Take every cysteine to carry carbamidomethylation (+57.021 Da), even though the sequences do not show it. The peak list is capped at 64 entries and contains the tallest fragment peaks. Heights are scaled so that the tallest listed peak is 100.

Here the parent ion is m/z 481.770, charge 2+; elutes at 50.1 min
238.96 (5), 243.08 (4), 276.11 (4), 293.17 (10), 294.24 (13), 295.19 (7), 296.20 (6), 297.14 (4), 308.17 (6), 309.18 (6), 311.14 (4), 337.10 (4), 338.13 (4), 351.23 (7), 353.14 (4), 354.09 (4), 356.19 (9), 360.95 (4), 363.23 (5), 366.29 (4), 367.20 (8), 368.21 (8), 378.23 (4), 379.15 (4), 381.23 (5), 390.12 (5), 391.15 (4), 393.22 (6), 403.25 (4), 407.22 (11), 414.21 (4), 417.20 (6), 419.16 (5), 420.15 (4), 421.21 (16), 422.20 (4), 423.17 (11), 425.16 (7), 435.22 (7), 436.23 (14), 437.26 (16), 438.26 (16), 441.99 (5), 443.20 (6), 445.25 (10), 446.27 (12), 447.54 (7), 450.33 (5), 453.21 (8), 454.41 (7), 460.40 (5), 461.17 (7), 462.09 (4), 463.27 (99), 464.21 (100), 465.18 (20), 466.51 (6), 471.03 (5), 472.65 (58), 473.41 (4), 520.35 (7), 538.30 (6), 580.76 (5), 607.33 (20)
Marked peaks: 276.11 is y2 +TR | 407.22 is y3 +M | 520.35 is y4 +L | 607.33 is y5 +S | 243.08 is b2 +[Formyl]-TI | 356.19 is b3 +L | 443.20 is b4 +S | 538.30 is b5-H2O | 472.65 is p-H2O 2+
ID: [Formyl]-TILSLMTR (prob. 80%) / T[Formyl]ILSLMTR (prob. 5%)

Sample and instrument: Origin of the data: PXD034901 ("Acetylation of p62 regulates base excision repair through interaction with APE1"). The sample derives from Homo sapiens. Sample conditions: material: cells; genotype: Flag-p62 K264Q (acetylation-mimic) expression; treatment: pull-down bait Flag-p62-K264Q; extract: Flag-M2 affinity purification. The enzyme used for digestion was trypsin. Mass spectrometer: LTQ Orbitrap Elite. Fragmentation method: CID. Fragments were measured at unit resolution, so match them within 0.5 m/z.